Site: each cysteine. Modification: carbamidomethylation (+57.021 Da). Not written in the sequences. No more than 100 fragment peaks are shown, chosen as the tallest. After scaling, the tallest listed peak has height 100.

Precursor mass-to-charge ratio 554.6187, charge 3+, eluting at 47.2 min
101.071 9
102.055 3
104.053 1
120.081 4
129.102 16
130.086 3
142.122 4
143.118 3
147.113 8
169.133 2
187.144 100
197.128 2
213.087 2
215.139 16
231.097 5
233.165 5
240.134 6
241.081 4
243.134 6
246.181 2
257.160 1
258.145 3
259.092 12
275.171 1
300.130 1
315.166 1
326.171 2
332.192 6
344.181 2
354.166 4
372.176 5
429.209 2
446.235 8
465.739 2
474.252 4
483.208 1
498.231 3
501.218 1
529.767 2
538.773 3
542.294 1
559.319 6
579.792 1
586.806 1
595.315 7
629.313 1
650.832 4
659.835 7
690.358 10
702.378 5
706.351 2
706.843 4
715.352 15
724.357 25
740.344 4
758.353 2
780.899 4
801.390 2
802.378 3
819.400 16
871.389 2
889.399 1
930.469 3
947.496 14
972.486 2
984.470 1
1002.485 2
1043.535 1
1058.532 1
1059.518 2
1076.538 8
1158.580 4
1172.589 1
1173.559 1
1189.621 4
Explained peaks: imm(Q) 101.07; imm(E) 102.06; imm(M) 104.05; y1-H2O 129.10; y1-NH3 130.09; y1 147.11; a2 187.14; b2-H2O 197.13; b2 215.14; internal-EE-CO 231.10; internal-EE-H2O 241.08; internal-IE 243.13; y2-H2O 257.16; y2-NH3 258.15; internal-EE 259.09; y2 275.17; internal-NGQ 300.13; y3-NH3 315.17; b3-H2O 326.17; y3 332.19; b3 344.18; internal-IEE-H2O 354.17; internal-IEE 372.18; y4-NH3 429.21; y4 446.24; y8-NH3^2 465.74; y8^2 474.25; internal-EELE 501.22; y9-H2O^2 529.77; y9^2 538.77; y5-NH3 542.29; y5 559.32; y10-NH3^2 586.81; y10^2 595.32; y11-H2O^2 650.83; y11^2 659.84; y6 690.36; b6 715.35; y12^2 724.36; y13^2 780.90; y7-H2O 801.39; y7-NH3 802.38; y7 819.40; y8-NH3 930.47; y8 947.50; b8 972.49; y9-H2O 1058.53; y9-NH3 1059.52; y9 1076.54; y10-NH3 1172.59; y10 1189.62
Interpretation: TIEELEKEMLNGQK (very high, 99%)
Theoretical neutral mass: 1660.8342 Da
Precursor error: +0.1 ppm
Explained intensity: 85%
Taxon: Homo sapiens
Neutral mass: 1660.834 Da

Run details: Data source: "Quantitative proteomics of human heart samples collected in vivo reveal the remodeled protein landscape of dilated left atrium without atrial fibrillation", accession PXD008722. The sample is from Homo sapiens. Sample conditions: material: right atrium biopsy; clinical group: mitral valve regurgitation; fraction: 1. Proteins were subjected to digestion with trypsin. MS instrument: Q Exactive | fragmentation: HCD.